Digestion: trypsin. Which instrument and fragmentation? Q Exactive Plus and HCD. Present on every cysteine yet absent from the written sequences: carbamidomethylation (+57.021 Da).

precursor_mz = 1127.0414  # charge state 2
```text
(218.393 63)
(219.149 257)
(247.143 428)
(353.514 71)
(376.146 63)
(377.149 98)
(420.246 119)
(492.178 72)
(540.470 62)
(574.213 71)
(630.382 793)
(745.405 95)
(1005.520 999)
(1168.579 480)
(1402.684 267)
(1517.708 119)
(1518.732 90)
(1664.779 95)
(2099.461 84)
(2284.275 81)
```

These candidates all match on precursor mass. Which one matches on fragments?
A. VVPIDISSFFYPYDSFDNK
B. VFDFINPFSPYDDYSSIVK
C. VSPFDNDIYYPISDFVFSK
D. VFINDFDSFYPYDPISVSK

Choice D, VFINDFDSFYPYDPISVSK.

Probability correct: 0.99
Annotation: 1005.520 y9; 630.382 y6; 1168.579 y10; 247.143 b2; 1402.684 y12; 219.149 a2; 420.246 y4; 1517.708 y13; 745.405 y7; 1664.779 y14; 376.146 int(PYD)